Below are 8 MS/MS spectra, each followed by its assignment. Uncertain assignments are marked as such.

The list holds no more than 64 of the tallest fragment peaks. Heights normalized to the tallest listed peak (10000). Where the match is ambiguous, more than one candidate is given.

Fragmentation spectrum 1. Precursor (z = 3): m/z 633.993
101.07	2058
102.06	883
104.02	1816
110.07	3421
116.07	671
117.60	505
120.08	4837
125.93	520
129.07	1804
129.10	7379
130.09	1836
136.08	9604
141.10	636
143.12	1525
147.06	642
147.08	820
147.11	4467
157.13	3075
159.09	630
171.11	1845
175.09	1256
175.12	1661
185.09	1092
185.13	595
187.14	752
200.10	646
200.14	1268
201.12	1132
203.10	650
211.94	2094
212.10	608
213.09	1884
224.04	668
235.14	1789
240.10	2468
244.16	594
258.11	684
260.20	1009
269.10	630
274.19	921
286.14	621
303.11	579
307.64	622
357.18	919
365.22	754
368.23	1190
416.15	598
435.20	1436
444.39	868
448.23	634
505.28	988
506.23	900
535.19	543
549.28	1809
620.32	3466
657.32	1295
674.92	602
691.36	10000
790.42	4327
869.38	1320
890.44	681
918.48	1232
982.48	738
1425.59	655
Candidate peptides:
* KIMHM[+15.9949]PDLQVAATC[+71.0371]VR - 0.45
* KIM[+15.9949]HMPDLQVAATC[+71.0371]VR - 0.45
Localization is not certain.
Peak assignments, taking the likeliest candidate:
101.07	2058 [Imm-Q]
102.06	883 [unassigned]
104.02	1816 [unassigned]
110.07	3421 [Imm-H]
116.07	671 [unassigned]
117.60	505 [unassigned]
120.08	4837 [unassigned]
125.93	520 [unassigned]
129.07	1804 [unassigned]
129.10	7379 [unassigned]
130.09	1836 [unassigned]
136.08	9604 [unassigned]
141.10	636 [unassigned]
143.12	1525 [unassigned]
147.06	642 [unassigned]
147.08	820 [unassigned]
147.11	4467 [unassigned]
157.13	3075 [unassigned]
159.09	630 [unassigned]
171.11	1845 [unassigned]
175.09	1256 [unassigned]
175.12	1661 [y1]
185.09	1092 [unassigned]
185.13	595 [unassigned]
187.14	752 [unassigned]
200.10	646 [unassigned]
200.14	1268 [unassigned]
201.12	1132 [unassigned]
203.10	650 [unassigned]
211.94	2094 [unassigned]
212.10	608 [unassigned]
213.09	1884 [unassigned]
224.04	668 [unassigned]
235.14	1789 [unassigned]
240.10	2468 [unassigned]
244.16	594 [unassigned]
258.11	684 [unassigned]
260.20	1009 [unassigned]
269.10	630 [unassigned]
274.19	921 [y2]
286.14	621 [unassigned]
303.11	579 [unassigned]
307.64	622 [unassigned]
357.18	919 [internal-DLQ]
365.22	754 [unassigned]
368.23	1190 [unassigned]
416.15	598 [unassigned]
435.20	1436 [b7++]
444.39	868 [unassigned]
448.23	634 [y3]
505.28	988 [unassigned]
506.23	900 [unassigned]
535.19	543 [unassigned]
549.28	1809 [y4]
620.32	3466 [y5]
657.32	1295 [b5]
674.92	602 [unassigned]
691.36	10000 [y6]
790.42	4327 [y7]
869.38	1320 [unassigned]
890.44	681 [unassigned]
918.48	1232 [y8]
982.48	738 [b8]
1425.59	655 [unassigned]

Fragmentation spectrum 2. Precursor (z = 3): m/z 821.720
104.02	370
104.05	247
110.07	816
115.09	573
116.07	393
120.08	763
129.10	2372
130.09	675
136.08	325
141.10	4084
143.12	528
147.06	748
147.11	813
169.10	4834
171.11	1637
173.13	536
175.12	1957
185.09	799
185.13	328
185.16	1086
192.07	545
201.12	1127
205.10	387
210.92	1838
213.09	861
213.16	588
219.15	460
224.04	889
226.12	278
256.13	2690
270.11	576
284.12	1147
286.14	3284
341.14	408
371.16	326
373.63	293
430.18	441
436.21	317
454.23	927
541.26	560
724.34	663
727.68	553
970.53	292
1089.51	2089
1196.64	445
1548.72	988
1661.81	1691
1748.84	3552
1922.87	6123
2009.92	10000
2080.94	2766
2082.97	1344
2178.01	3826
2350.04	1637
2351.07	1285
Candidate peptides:
* IGDPASC[+71.0371]SLTAAC[+71.0371]EELGWRGER - 0.90
Peak assignments:
104.02	370 [unassigned]
104.05	247 [unassigned]
110.07	816 [unassigned]
115.09	573 [unassigned]
116.07	393 [unassigned]
120.08	763 [unassigned]
129.10	2372 [unassigned]
130.09	675 [unassigned]
136.08	325 [unassigned]
141.10	4084 [internal-PA-CO]
143.12	528 [a2]
147.06	748 [unassigned]
147.11	813 [unassigned]
169.10	4834 [internal-PA]
171.11	1637 [b2]
173.13	536 [internal-SL-CO]
175.12	1957 [y1]
185.09	799 [internal-DP-CO]
185.13	328 [unassigned]
185.16	1086 [unassigned]
192.07	545 [unassigned]
201.12	1127 [internal-SL]
205.10	387 [unassigned]
210.92	1838 [unassigned]
213.09	861 [internal-DP]
213.16	588 [unassigned]
219.15	460 [unassigned]
224.04	889 [unassigned]
226.12	278 [unassigned]
256.13	2690 [internal-PAS]
270.11	576 [internal-GDP]
284.12	1147 [internal-DPA]
286.14	3284 [b3]
341.14	408 [internal-GDPA]
371.16	326 [internal-DPAS]
373.63	293 [unassigned]
430.18	441 [internal-PASC[+71.0371]]
436.21	317 [b5-H2O]
454.23	927 [b5]
541.26	560 [b6]
724.34	663 [y12++]
727.68	553 [unassigned]
970.53	292 [unassigned]
1089.51	2089 [y19++]
1196.64	445 [unassigned]
1548.72	988 [y13]
1661.81	1691 [y14]
1748.84	3552 [y15]
1922.87	6123 [y16]
2009.92	10000 [y17]
2080.94	2766 [y18]
2082.97	1344 [unassigned]
2178.01	3826 [y19]
2350.04	1637 [y21]
2351.07	1285 [unassigned]

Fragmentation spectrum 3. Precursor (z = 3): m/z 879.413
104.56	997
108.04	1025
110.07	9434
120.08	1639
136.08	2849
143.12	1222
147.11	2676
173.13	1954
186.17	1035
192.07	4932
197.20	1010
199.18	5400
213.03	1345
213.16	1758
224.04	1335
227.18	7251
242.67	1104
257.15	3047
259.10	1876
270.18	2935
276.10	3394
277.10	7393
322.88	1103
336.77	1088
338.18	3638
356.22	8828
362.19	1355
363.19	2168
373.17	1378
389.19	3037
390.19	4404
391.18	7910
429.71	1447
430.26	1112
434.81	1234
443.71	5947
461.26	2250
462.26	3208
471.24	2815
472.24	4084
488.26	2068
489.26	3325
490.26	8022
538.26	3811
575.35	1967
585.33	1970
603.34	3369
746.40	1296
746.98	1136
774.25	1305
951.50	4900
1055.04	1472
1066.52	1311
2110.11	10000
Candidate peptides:
* SLHEAPNHIMNYYDPFDNALFK - 0.90
Modifications: none
Stretches of unproven order: S1-H3, E4-A5, P6-H8, I9-Y13, P15-F21
Peak assignments:
104.56	997 [unassigned]
108.04	1025 [unassigned]
110.07	9434 [Imm-H]
120.08	1639 [Imm-F]
136.08	2849 [Imm-Y]
143.12	1222 [unassigned]
147.11	2676 [y1]
173.13	1954 [a2]
186.17	1035 [unassigned]
192.07	4932 [unassigned]
197.20	1010 [unassigned]
199.18	5400 [unassigned]
213.03	1345 [unassigned]
213.16	1758 [unassigned]
224.04	1335 [unassigned]
227.18	7251 [unassigned]
242.67	1104 [unassigned]
257.15	3047 [unassigned]
259.10	1876 [unassigned]
270.18	2935 [unassigned]
276.10	3394 [unassigned]
277.10	7393 [unassigned]
322.88	1103 [unassigned]
336.77	1088 [unassigned]
338.18	3638 [b3]
356.22	8828 [unassigned]
362.19	1355 [unassigned]
363.19	2168 [unassigned]
373.17	1378 [unassigned]
389.19	3037 [unassigned]
390.19	4404 [unassigned]
391.18	7910 [unassigned]
429.71	1447 [unassigned]
430.26	1112 [unassigned]
434.81	1234 [unassigned]
443.71	5947 [b8++]
461.26	2250 [unassigned]
462.26	3208 [unassigned]
471.24	2815 [unassigned]
472.24	4084 [unassigned]
488.26	2068 [unassigned]
489.26	3325 [unassigned]
490.26	8022 [unassigned]
538.26	3811 [b5]
575.35	1967 [unassigned]
585.33	1970 [unassigned]
603.34	3369 [unassigned]
746.40	1296 [unassigned]
746.98	1136 [unassigned]
774.25	1305 [unassigned]
951.50	4900 [y8]
1055.04	1472 [unassigned]
1066.52	1311 [y9]
2110.11	10000 [unassigned]

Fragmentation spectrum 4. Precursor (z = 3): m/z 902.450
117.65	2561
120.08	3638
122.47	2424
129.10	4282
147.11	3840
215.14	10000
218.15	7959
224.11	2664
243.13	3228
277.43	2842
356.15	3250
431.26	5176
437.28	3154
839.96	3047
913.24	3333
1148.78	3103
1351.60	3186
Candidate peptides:
* EIANPEEIFLVVDSM(ox)TGQDAVNVAK - 0.60
Peak assignments:
117.65	2561 [unassigned]
120.08	3638 [Imm-F]
122.47	2424 [unassigned]
129.10	4282 [y1-H2O]
147.11	3840 [y1]
215.14	10000 [a2]
218.15	7959 [y2]
224.11	2664 [unassigned]
243.13	3228 [b2]
277.43	2842 [unassigned]
356.15	3250 [unassigned]
431.26	5176 [y4]
437.28	3154 [unassigned]
839.96	3047 [unassigned]
913.24	3333 [unassigned]
1148.78	3103 [unassigned]
1351.60	3186 [y13]

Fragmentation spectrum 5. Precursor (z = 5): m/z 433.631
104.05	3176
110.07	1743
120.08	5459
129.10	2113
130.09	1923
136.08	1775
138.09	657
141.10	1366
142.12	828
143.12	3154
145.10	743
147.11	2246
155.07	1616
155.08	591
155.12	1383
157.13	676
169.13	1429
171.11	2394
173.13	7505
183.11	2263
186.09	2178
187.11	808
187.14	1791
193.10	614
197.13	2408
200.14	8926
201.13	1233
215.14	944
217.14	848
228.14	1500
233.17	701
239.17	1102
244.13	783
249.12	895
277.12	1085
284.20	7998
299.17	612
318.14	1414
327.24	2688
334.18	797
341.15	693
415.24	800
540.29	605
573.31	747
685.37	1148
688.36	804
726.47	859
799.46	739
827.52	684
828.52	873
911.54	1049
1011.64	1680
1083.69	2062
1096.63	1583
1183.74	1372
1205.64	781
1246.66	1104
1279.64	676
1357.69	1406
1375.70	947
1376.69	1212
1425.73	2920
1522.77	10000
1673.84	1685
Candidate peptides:
* INLAYVAWDSEIASTNVIGK - 0.60
Peak assignments:
104.05	3176 [unassigned]
110.07	1743 [unassigned]
120.08	5459 [unassigned]
129.10	2113 [y1-H2O]
130.09	1923 [y1-NH3]
136.08	1775 [Imm-Y]
138.09	657 [unassigned]
141.10	1366 [unassigned]
142.12	828 [unassigned]
143.12	3154 [unassigned]
145.10	743 [unassigned]
147.11	2246 [y1]
155.07	1616 [unassigned]
155.08	591 [unassigned]
155.12	1383 [unassigned]
157.13	676 [unassigned]
169.13	1429 [unassigned]
171.11	2394 [unassigned]
173.13	7505 [unassigned]
183.11	2263 [unassigned]
186.09	2178 [unassigned]
187.11	808 [y2-NH3]
187.14	1791 [unassigned]
193.10	614 [unassigned]
197.13	2408 [unassigned]
200.14	8926 [a2]
201.13	1233 [unassigned]
215.14	944 [unassigned]
217.14	848 [unassigned]
228.14	1500 [b2]
233.17	701 [unassigned]
239.17	1102 [unassigned]
244.13	783 [unassigned]
249.12	895 [unassigned]
277.12	1085 [unassigned]
284.20	7998 [unassigned]
299.17	612 [unassigned]
318.14	1414 [unassigned]
327.24	2688 [unassigned]
334.18	797 [unassigned]
341.15	693 [unassigned]
415.24	800 [unassigned]
540.29	605 [unassigned]
573.31	747 [unassigned]
685.37	1148 [unassigned]
688.36	804 [unassigned]
726.47	859 [unassigned]
799.46	739 [unassigned]
827.52	684 [unassigned]
828.52	873 [unassigned]
911.54	1049 [unassigned]
1011.64	1680 [unassigned]
1083.69	2062 [unassigned]
1096.63	1583 [unassigned]
1183.74	1372 [unassigned]
1205.64	781 [unassigned]
1246.66	1104 [unassigned]
1279.64	676 [unassigned]
1357.69	1406 [b12-H2O]
1375.70	947 [b12]
1376.69	1212 [unassigned]
1425.73	2920 [unassigned]
1522.77	10000 [unassigned]
1673.84	1685 [unassigned]

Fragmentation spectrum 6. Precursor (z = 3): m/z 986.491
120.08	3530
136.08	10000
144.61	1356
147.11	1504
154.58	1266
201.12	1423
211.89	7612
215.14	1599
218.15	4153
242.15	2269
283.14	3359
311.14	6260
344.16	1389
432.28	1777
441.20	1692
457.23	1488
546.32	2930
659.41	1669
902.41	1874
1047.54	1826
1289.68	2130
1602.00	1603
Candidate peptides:
* YFIQSQPVDEYLNALEQEMINTIAK - 0.90
Modifications: none
Stretches of unproven order: Y1-F2, I3-A14, L15-E16, Q17-M19, T22-I23
Peak assignments:
120.08	3530 [Imm-F]
136.08	10000 [Imm-Y]
144.61	1356 [unassigned]
147.11	1504 [y1]
154.58	1266 [unassigned]
201.12	1423 [y2-NH3]
211.89	7612 [unassigned]
215.14	1599 [internal-TI]
218.15	4153 [y2]
242.15	2269 [internal-IQ]
283.14	3359 [a2]
311.14	6260 [b2]
344.16	1389 [unassigned]
432.28	1777 [y4]
441.20	1692 [unassigned]
457.23	1488 [unassigned]
546.32	2930 [y5]
659.41	1669 [y6]
902.41	1874 [unassigned]
1047.54	1826 [y9]
1289.68	2130 [y11]
1602.00	1603 [unassigned]

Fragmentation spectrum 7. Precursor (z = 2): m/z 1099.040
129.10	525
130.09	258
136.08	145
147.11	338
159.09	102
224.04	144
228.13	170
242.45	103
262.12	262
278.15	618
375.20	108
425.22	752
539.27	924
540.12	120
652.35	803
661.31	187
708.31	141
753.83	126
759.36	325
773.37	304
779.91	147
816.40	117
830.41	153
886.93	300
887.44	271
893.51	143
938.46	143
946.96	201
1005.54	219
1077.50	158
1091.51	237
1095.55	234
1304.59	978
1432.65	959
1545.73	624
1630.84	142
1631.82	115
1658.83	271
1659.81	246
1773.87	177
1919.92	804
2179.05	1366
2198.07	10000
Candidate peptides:
* TNGKREETWSDQILNFMK - 0.90
Modifications: none
Stretches of unproven order: T1-W9, S10-D11
Peak assignments:
129.10	525 [y1-H2O]
130.09	258 [y1-NH3]
136.08	145 [unassigned]
147.11	338 [y1]
159.09	102 [Imm-W]
224.04	144 [unassigned]
228.13	170 [unassigned]
242.45	103 [unassigned]
262.12	262 [unassigned]
278.15	618 [y2]
375.20	108 [internal-LNF]
425.22	752 [y3]
539.27	924 [y4]
540.12	120 [unassigned]
652.35	803 [y5]
661.31	187 [unassigned]
708.31	141 [b12-NH3++]
753.83	126 [unassigned]
759.36	325 [unassigned]
773.37	304 [b13++]
779.91	147 [unassigned]
816.40	117 [unassigned]
830.41	153 [unassigned]
886.93	300 [b15++]
887.44	271 [unassigned]
893.51	143 [y7]
938.46	143 [unassigned]
946.96	201 [unassigned]
1005.54	219 [unassigned]
1077.50	158 [unassigned]
1091.51	237 [unassigned]
1095.55	234 [y9]
1304.59	978 [b11]
1432.65	959 [b12]
1545.73	624 [b13]
1630.84	142 [unassigned]
1631.82	115 [unassigned]
1658.83	271 [b14]
1659.81	246 [unassigned]
1773.87	177 [unassigned]
1919.92	804 [b16]
2179.05	1366 [unassigned]
2198.07	10000 [unassigned]

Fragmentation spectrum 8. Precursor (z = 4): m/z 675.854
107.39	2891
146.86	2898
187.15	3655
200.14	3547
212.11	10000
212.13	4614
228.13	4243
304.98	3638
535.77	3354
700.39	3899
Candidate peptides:
* NLLTHTSGINGHIEGNGAITPDDLIK - 0.60
Peak assignments:
107.39	2891 [unassigned]
146.86	2898 [unassigned]
187.15	3655 [y3++]
200.14	3547 [a2]
212.11	10000 [unassigned]
212.13	4614 [unassigned]
228.13	4243 [b2]
304.98	3638 [unassigned]
535.77	3354 [unassigned]
700.39	3899 [y6]

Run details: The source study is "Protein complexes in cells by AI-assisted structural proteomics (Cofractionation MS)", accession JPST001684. The material is from Bacillus subtilis subsp. subtilis str. 168. enzyme=trypsin. The mass spectrometer used for acquisition was Q Exactive.